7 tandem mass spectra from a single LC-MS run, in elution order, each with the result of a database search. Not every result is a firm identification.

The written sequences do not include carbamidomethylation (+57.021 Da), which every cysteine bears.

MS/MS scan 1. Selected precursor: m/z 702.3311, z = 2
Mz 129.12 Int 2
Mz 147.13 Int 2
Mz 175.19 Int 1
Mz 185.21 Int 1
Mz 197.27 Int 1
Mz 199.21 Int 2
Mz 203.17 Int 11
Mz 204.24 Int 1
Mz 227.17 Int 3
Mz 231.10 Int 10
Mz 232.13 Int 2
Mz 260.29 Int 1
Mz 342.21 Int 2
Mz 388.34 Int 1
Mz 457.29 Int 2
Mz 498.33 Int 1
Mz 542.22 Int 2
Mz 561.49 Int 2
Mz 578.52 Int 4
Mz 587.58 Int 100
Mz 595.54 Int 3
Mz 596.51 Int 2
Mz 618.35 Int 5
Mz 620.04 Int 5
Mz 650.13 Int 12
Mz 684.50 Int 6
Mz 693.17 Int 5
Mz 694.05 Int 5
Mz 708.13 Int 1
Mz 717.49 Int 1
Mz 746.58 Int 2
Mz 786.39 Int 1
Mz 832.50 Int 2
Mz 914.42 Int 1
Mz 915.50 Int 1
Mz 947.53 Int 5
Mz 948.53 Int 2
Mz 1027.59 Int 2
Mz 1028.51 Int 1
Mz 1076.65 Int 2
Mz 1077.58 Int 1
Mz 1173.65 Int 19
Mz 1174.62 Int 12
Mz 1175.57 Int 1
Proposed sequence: TEPEDDEAEKLK
Assignment confidence: 99%
Mods: none
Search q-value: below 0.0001
What each peak is:
mz,ion
129.12,y1-H2O
147.13,y1
203.17,a2
231.10,b2
260.29,y2
388.34,y3
578.52,y10-H2O 2+
587.58,y10 2+
947.53,y8
948.53,y8 iso1
1076.65,y9
1077.58,y9 iso1
1173.65,y10
1174.62,y10 iso1

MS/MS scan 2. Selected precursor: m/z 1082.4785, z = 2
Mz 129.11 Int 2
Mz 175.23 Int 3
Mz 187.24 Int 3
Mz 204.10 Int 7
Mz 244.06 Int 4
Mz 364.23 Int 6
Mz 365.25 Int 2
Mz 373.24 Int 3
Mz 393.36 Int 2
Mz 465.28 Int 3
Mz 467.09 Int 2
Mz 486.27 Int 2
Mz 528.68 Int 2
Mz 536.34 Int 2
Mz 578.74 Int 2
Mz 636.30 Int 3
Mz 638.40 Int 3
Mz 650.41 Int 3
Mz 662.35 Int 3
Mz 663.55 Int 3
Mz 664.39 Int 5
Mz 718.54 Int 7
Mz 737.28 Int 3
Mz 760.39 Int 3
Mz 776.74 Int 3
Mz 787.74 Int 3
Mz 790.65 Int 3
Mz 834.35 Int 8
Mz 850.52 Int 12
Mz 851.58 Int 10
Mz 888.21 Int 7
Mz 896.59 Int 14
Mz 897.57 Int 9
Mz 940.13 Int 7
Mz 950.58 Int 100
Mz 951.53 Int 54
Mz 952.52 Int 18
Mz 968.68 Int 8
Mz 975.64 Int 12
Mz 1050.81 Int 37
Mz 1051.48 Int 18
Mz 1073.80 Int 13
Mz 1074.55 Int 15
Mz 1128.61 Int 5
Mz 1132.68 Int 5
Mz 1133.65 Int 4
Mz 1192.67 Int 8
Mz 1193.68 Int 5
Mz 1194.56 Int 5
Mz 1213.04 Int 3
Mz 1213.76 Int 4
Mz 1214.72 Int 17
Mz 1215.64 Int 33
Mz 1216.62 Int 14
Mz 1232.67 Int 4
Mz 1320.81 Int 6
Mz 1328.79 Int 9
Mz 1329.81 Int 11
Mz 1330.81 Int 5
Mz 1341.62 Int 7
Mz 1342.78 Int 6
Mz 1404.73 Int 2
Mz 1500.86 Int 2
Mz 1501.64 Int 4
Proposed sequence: TIASPGHGIMAM(+15.99)DESNATCGK
Assignment confidence: 70%
Alternatives: TIASPGHGIM(+15.99)AMDESNATCGK - 30%
Positional isomers that this scan does not fully resolve.
What each peak is, assuming the first:
mz,ion
129.11,y1-H2O
204.10,y2
364.23,y3
365.25,y3 iso1
373.24,b4
465.28,y4
536.34,y5
636.30,a7
650.41,y6
664.39,b7
737.28,y7
834.35,b9
850.52,b17 2+
896.59,y17 2+
940.13,y18 2+
975.64,y19 2+
1073.80,parent-H2O 2+
1128.61,y10

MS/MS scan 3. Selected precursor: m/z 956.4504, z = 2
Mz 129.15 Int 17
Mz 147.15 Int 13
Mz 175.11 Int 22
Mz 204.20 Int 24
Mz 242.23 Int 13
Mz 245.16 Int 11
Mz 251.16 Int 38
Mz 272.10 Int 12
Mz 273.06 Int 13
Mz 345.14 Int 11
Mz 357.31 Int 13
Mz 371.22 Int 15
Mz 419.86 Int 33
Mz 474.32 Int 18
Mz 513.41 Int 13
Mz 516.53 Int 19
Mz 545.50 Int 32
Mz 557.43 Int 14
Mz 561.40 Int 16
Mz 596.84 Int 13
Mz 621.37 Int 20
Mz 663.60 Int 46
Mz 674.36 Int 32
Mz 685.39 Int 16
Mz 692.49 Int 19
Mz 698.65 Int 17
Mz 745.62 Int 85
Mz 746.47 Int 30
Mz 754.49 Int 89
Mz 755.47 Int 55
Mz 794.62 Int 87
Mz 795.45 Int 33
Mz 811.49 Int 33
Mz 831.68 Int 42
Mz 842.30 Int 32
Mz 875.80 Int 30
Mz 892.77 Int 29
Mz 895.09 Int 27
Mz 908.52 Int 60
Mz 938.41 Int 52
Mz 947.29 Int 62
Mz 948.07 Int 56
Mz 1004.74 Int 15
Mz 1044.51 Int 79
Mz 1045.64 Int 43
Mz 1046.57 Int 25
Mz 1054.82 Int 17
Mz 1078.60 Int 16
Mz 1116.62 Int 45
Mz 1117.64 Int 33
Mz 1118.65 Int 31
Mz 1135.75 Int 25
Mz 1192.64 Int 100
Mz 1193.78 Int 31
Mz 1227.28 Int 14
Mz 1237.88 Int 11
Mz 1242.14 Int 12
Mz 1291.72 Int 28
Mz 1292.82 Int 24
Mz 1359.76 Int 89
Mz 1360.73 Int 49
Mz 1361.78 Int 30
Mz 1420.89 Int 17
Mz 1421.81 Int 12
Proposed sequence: SYIQEVGGSEVSDEERK
Assignment confidence: 99%
Mods: none
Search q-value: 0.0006
What each peak is:
mz,ion
129.15,y1-H2O
147.15,y1
251.16,b2
474.32,b4-H2O
561.40,y4
596.84,y11 2+
621.37,b5
692.49,a6
831.68,y15 2+
947.29,parent-H2O 2+
1078.60,y9
1135.75,y10
1192.64,y11
1193.78,y11 iso1
1291.72,y12
1292.82,y12 iso1
1420.89,y13
1421.81,y13 iso1

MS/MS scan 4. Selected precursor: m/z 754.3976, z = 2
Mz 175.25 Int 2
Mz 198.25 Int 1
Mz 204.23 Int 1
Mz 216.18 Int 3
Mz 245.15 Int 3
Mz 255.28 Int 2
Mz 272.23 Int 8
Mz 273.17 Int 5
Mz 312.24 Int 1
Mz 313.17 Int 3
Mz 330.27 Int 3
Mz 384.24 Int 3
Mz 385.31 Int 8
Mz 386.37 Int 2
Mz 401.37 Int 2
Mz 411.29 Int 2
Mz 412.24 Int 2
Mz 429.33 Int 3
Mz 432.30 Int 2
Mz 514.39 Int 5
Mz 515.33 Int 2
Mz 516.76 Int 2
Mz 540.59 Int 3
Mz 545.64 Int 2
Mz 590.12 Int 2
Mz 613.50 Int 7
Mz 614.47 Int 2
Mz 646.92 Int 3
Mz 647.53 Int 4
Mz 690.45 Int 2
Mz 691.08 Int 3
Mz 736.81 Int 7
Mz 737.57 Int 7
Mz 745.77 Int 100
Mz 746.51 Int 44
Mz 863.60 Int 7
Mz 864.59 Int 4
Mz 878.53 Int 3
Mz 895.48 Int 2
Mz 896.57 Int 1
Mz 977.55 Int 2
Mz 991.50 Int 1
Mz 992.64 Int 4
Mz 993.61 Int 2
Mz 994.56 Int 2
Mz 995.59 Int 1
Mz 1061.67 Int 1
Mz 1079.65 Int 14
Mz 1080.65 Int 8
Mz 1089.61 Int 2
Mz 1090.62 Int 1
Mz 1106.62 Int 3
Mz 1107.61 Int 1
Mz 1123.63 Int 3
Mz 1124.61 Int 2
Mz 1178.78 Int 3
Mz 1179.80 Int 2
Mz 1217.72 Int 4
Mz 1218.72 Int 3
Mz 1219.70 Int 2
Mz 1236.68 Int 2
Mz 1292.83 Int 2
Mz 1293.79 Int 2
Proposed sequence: QSNVSEHLVEIPR
Assignment confidence: 99%
Mods: none
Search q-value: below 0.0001
What each peak is:
mz,ion
175.25,y1
216.18,b2
255.28,y2-NH3
272.23,y2
312.24,b3-H2O
313.17,b3-NH3
330.27,b3
385.31,y3
386.37,y3 iso1
411.29,b4-H2O
412.24,b4-NH3
429.33,b4
432.30,y7 2+
514.39,y4
515.33,y4 iso1
540.59,y9 2+
613.50,y5
614.47,y5 iso1
646.92,y11 2+
690.45,y12 2+
745.77,parent-H2O 2+
863.60,y7
864.59,y7 iso1
878.53,b8-NH3
895.48,b8
896.57,b8 iso1
977.55,b9-NH3
992.64,y8
993.61,y8 iso1
1061.67,y9-H2O
1079.65,y9
1080.65,y9 iso1
1106.62,b10-NH3
1107.61,b10-NH3 iso1
1123.63,b10
1124.61,b10 iso1
1178.78,y10
1179.80,y10 iso1
1236.68,b11

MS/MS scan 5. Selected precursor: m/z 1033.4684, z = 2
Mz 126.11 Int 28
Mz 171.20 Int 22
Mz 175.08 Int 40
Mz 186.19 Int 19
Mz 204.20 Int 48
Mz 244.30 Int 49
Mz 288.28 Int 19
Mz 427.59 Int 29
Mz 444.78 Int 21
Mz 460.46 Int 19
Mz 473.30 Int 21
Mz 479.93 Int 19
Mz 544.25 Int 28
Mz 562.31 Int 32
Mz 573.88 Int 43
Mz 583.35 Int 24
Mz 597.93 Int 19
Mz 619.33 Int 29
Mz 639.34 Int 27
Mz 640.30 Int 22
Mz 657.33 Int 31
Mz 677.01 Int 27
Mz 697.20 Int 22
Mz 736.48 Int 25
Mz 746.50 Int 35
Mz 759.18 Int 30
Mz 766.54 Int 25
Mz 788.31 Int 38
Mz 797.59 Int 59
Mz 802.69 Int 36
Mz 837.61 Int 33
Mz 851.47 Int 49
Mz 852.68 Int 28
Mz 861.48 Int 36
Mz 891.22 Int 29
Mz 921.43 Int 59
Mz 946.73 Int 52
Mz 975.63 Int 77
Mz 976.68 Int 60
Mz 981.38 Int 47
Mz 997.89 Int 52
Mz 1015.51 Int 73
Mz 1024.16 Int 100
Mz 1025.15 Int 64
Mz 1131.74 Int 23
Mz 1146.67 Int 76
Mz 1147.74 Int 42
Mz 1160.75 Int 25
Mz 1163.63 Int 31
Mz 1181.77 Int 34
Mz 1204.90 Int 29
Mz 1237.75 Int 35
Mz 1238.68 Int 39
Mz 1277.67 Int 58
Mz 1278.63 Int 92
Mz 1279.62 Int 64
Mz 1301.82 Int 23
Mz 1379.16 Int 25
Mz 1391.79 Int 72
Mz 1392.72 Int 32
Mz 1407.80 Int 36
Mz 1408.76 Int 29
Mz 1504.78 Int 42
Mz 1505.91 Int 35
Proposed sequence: SSSGSGVILDDCNFHESVR
Assignment confidence: 90%
Mods: only the fixed ones
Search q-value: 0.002
What each peak is:
mz,ion
175.08,y1 or b2
473.30,y4-NH3
544.25,b7-H2O
562.31,b7
657.33,b8-H2O
788.31,b9
802.69,y13 2+
946.73,y17 2+ or b18 2+
1024.16,parent-H2O 2+
1163.63,y9
1278.63,y10
1279.62,y10 iso1
1391.79,y11
1392.72,y11 iso1
1504.78,y12
1505.91,y12 iso1

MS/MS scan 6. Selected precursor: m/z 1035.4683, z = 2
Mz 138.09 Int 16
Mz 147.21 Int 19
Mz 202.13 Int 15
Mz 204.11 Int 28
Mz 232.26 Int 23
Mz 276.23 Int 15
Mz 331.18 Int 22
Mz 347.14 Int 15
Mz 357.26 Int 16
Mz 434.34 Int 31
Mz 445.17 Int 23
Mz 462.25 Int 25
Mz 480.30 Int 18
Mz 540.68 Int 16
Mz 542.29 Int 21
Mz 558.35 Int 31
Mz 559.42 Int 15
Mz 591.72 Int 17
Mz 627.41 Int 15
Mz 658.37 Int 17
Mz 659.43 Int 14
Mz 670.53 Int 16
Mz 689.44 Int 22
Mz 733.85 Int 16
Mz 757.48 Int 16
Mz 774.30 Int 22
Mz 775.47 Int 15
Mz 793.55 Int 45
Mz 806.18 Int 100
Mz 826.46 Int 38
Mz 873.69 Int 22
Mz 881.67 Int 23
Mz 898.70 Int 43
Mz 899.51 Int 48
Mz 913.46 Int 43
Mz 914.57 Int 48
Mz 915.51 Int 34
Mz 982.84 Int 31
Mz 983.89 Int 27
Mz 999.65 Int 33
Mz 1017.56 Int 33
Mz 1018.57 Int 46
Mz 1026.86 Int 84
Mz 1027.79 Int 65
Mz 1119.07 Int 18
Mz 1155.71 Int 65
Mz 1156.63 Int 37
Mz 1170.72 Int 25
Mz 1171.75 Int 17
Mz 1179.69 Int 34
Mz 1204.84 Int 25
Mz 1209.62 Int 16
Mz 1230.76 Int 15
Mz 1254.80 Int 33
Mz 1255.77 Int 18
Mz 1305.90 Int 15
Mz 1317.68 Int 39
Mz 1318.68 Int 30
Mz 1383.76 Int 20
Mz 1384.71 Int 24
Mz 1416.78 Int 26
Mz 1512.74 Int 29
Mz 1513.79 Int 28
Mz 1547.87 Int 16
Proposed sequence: NSENIEEVTNFSDNGSSVK
Assignment confidence: 99%
Mods: none
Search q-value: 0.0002
What each peak is:
mz,ion
147.21,y1
202.13,b2
331.18,b3
445.17,b4
558.35,b5
559.42,b5 iso1
670.53,b6-NH3
689.44,y7-NH3
793.55,y8
1026.86,parent-H2O 2+
1155.71,y11
1156.63,y11 iso1
1254.80,y12
1255.77,y12 iso1
1383.76,y13
1512.74,y14
1513.79,y14 iso1

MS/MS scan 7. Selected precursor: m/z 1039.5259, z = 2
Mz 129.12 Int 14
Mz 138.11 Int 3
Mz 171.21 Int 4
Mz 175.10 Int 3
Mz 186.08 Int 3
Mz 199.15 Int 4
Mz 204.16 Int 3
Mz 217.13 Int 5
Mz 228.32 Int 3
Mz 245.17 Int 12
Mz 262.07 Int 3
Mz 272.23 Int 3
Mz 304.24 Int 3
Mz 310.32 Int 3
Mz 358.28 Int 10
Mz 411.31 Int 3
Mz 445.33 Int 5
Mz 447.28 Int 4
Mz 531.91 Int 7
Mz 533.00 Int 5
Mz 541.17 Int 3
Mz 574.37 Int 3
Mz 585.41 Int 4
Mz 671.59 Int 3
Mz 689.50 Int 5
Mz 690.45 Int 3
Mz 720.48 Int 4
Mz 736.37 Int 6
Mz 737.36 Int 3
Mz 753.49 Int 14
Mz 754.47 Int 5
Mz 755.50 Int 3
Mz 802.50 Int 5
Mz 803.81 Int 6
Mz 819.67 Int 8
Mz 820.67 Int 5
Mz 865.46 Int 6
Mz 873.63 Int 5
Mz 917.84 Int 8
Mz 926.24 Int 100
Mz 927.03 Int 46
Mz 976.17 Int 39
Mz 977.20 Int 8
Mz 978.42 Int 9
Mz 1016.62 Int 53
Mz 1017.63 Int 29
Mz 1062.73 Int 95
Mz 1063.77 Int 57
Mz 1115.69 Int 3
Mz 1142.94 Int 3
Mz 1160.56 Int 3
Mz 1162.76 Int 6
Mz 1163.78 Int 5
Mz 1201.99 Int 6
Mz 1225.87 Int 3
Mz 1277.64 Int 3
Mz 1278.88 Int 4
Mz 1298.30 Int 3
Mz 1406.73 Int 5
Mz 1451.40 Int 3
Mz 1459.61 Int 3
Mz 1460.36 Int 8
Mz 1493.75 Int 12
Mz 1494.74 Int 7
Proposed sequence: KVPFISEDIALECEGKDK
Assignment confidence: 99%
Mods: only the fixed ones
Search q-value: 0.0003
What each peak is:
mz,ion
129.12,y1-H2O
228.32,b2
245.17,y2-NH3
262.07,y2
447.28,y4
585.41,b5
736.37,y6
737.36,y6 iso1
865.46,y7
926.24,y16 2+
978.42,y8
1162.76,y10
1163.78,y10 iso1
1277.64,y11
1406.73,y12
1493.75,y13
1494.74,y13 iso1

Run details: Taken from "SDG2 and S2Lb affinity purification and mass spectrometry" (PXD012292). Organism: Arabidopsis thaliana. Anti-GFP or anti-MYC trap immunoprecipitation from 10-day-old seedlings in modified RIPA buffer; single SDS-PAGE gel slice, in-gel trypsin/LysC digestion; nanoLC C18 100-min gradient on Orbitrap Fusion, HCD MS/MS in ion trap. Sample details: material: seedlings; time: 10 days old. The protease here was trypsin. Spectra from Orbitrap Fusion. Expect fragment mass errors of up to 0.5 m/z.